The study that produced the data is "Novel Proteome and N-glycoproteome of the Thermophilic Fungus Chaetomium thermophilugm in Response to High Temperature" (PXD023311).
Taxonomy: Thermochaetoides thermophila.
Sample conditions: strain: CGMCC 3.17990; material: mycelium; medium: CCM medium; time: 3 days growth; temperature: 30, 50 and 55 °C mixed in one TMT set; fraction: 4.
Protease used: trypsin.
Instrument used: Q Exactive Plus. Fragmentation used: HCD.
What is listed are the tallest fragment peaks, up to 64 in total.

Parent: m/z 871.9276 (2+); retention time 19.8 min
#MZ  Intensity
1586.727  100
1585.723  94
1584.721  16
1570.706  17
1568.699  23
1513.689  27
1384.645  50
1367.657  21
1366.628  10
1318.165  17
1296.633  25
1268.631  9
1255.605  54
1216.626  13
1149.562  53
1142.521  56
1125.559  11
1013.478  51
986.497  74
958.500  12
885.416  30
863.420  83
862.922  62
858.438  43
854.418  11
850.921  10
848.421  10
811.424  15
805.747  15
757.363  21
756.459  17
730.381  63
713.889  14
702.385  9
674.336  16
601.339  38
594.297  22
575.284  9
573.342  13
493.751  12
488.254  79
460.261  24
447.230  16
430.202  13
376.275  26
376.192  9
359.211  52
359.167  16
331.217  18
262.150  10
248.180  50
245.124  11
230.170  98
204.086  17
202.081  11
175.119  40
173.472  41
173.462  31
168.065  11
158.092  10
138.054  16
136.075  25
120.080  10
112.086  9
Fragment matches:
112.086 → Imm-R-NH3
120.080 → Imm-F
136.075 → Imm-Y
158.092 → y1-NH3+
175.119 → y1+
202.081 → int(NS)
230.170 → whole tag
245.124 → y2-NH3+
262.150 → y2+
331.217 → a1+
359.167 → y3-NH3+
359.211 → b1+
376.192 → y3+
430.202 → y4-NH3+
447.230 → y4+
460.261 → a2+
488.254 → b2+
573.342 → a3+
594.297 → y5+
601.339 → b3+
702.385 → a4+
730.381 → b4+
757.363 → y6+
858.438 → b5+
862.922 → precursor-H2O++
863.420 → precursor-NH3++
885.416 → y7+
958.500 → a6+
986.497 → b6+
1013.478 → y8+
1142.521 → y9+
1149.562 → b7+
1255.605 → y10+
1268.631 → a8+
1296.633 → b8+
1366.628 → y11-H2O+
1367.657 → b9+
1384.645 → y11+
Matches:
#1 [TMT6plex]-EEIEQQYFANSR (confidence 99%)
Modifications: a TMT 6/10/11-plex tag on the N-terminus; Error: -3.9 ppm; Explained intensity: 66%; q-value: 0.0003; Source protein: Uncharacterized protein (CTHT_0074630, G0SI61); Taxon: Chaetomium thermophilum; Observed mass: 1741.841 Da; Order taken from the database: none